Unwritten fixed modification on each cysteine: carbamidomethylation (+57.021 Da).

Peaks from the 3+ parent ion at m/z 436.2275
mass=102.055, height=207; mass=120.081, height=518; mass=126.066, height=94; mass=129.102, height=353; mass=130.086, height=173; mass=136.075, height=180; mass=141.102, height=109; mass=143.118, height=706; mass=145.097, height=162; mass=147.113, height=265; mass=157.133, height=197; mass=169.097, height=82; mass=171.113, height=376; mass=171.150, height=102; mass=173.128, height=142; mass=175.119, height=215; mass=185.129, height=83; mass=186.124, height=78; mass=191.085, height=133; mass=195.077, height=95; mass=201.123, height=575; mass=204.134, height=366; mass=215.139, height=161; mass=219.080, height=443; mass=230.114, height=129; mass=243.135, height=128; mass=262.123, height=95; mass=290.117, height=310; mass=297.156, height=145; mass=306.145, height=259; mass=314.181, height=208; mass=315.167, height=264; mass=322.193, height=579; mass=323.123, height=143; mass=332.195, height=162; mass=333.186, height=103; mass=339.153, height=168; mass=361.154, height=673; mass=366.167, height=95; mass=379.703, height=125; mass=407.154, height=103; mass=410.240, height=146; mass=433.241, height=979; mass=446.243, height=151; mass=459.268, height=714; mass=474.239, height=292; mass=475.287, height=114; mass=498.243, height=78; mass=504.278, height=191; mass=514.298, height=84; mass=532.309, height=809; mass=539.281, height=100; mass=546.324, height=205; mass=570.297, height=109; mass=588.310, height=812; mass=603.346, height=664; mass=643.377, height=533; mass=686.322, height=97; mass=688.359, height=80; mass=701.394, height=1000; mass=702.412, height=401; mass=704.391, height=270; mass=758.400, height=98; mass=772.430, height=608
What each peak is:
m/z 147.113: y1
m/z 204.134: y2
m/z 332.195: y3
m/z 433.241: y4
m/z 532.309: y5
m/z 603.346: y6
m/z 704.391: y7
m/z 219.080: b2
m/z 290.117: b3
m/z 361.154: b4
m/z 474.239: b5
m/z 129.102: y1-H2O
m/z 130.086: y1-NH3
m/z 186.124: y2-H2O
m/z 314.181: y3-H2O
m/z 315.167: y3-NH3
m/z 514.298: y5-H2O
m/z 297.156: b4-CH4SO
m/z 410.240: b5-CH4SO
m/z 539.281: b6-CH4SO
m/z 686.322: b7-H2O
m/z 191.085: a2
m/z 262.123: a3
m/z 446.243: a5
m/z 102.055: imm(E)
Interpretation: M[+15.9949]AAAIETAVTQGK
Confidence in the match: 0.99
Molecular formula: C54H95N15O20S
Theoretical neutral mass: 1305.6599 Da
Precursor mass error: +0.6 ppm
Matched intensity: 41%
Measured neutral mass: 1305.661 Da

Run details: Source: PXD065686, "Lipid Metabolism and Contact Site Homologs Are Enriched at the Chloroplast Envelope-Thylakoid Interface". The biological material was derived from Lathyrus oleraceus. The sample: material: chloroplast membrane fraction; extract: sucrose gradient membrane fraction, in-gel tryptic digest. Proteins were digested with trypsin. MS/MS acquired on Orbitrap Eclipse.